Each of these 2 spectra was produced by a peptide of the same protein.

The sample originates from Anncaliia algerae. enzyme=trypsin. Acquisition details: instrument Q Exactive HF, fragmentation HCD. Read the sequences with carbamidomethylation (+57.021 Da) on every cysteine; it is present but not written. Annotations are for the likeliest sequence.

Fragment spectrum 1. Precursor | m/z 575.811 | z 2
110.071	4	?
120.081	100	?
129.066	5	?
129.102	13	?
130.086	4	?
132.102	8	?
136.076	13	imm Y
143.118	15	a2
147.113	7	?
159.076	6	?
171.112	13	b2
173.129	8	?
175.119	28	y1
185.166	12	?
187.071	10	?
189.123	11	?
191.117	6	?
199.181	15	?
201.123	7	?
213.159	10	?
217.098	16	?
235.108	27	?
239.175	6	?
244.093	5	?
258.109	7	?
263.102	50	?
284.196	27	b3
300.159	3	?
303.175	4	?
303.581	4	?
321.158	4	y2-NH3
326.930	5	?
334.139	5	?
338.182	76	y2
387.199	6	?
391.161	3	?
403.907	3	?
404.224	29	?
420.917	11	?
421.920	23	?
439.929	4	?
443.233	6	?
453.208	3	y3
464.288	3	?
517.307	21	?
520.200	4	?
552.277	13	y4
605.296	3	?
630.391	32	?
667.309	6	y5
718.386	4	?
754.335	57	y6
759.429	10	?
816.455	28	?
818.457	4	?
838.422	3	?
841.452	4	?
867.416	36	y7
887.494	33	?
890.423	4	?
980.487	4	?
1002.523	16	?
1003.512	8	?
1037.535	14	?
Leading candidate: LGIISDVDYR
How sure: 0.99

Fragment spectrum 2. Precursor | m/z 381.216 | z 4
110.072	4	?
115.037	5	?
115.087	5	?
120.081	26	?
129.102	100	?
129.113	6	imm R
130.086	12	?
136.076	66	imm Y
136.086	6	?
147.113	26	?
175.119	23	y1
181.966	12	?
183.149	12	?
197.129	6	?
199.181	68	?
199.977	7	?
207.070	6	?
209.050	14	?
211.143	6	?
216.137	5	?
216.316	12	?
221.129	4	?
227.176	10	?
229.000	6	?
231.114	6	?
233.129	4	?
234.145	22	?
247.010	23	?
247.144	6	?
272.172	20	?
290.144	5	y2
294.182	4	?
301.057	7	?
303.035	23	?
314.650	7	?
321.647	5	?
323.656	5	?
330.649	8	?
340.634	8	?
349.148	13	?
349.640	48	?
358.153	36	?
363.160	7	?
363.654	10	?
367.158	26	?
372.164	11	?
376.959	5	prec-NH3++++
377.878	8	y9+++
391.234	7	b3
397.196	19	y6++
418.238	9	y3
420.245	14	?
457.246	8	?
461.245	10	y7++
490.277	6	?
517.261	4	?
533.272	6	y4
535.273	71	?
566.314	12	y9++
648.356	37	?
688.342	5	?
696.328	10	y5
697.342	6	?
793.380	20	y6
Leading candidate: YKVPLKPYDKDR
How sure: 0.99

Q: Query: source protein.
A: Ribosomal protein S4 (H312_00789, A0A059F428).

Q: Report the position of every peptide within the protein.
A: YKVPLKPYDKDR (10-21), LGIISDVDYR (80-89).

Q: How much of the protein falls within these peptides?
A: The peptides cover 22 of the 186 residues, i.e. 12%.